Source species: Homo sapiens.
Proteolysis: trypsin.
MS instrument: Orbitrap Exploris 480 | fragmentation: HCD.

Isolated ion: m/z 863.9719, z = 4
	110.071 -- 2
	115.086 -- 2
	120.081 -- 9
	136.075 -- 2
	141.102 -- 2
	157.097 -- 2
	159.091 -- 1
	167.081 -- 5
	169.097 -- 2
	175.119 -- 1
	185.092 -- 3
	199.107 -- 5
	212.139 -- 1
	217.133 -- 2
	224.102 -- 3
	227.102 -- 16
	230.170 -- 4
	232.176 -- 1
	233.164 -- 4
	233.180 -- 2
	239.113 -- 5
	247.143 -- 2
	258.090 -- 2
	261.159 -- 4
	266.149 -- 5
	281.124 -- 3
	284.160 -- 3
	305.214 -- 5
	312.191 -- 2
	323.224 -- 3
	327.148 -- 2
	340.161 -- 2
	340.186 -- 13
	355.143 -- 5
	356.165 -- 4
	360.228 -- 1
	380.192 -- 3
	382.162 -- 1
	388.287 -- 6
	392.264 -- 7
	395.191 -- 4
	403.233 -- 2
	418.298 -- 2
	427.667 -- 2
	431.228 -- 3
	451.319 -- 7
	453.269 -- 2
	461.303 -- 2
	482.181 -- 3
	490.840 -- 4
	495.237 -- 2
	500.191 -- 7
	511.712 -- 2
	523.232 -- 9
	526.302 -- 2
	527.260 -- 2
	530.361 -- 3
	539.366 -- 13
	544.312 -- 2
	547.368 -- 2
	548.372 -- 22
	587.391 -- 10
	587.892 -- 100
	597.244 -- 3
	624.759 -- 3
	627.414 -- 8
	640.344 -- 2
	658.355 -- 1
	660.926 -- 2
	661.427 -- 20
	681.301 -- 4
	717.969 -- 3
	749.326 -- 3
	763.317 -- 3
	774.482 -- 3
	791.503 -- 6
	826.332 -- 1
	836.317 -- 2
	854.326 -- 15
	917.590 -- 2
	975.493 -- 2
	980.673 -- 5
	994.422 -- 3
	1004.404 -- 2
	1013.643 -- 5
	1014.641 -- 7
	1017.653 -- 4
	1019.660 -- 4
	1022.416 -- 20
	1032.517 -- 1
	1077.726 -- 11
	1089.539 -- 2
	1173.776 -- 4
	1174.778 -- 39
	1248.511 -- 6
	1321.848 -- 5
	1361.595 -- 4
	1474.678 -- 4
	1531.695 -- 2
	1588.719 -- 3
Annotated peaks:
110.071 H immonium
120.081 F immonium
141.102 int. PA-CO
157.097 int. PS-CO
167.081 int. PS-H2O
169.097 int. PA
185.092 int. PS
199.107 int. PE-CO
227.102 int. PE
233.164 int. FL-CO
239.113 b(2)
247.143 int. VF
258.090 int. C[Carbamidomethyl]P
261.159 int. FL
266.149 int. PAP
284.160 int. PSV
305.214 whole tag
340.161 b(3)
340.186 int. PEL
355.143 int. C[Carbamidomethyl]PP
360.228 int. VFL
392.264 y(5)^3+
395.191 int. PAPE
427.667 b(7)^2+
431.228 int. PSVF
451.319 y(1)
453.269 int. PELL
482.181 b(4)-H2O
490.840 y(3)^2+
500.191 b(4)
511.712 b(9)^2+
523.232 int. PPC[Carbamidomethyl]PA
530.361 y(2)-H2O
539.366 y(4)^2+
544.312 int. PSVFL
548.372 y(2)
587.892 y(5)^2+
597.244 b(5)
624.759 b(11)^2+
627.414 int. PPK[TMTpro]
661.427 y(6)^2+
681.301 b(12)^2+
717.969 y(7)^2+
774.482 int. FPPK[TMTpro]
791.503 y(8)^2+
826.332 a(7)
836.317 b(7)-H2O
854.326 b(7)
980.673 y(3)
994.422 a(9)
1004.404 b(9)-H2O
1022.416 b(9)
1077.726 y(4)
1174.778 y(5)
1248.511 b(11)
1321.848 y(6)
1361.595 b(12)
1474.678 b(13)
1531.695 b(14)
1588.719 b(15)
Best candidate: THTC[Carbamidomethyl]PPC[Carbamidomethyl]PAPELLGGPSVFLFPPK[TMTpro]PK[TMTpro] (prob. 0.99)
Formula: C148[13C]14H252N34[15N]4O40S2 | Error: -1.8 ppm | Cleavages seen: 19 of 25 | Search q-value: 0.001 | Observed mass: 3451.858 Da | Residues whose order the peaks leave open: T1-H2, P6-C7, P8-A9, P10-E11, P16-V18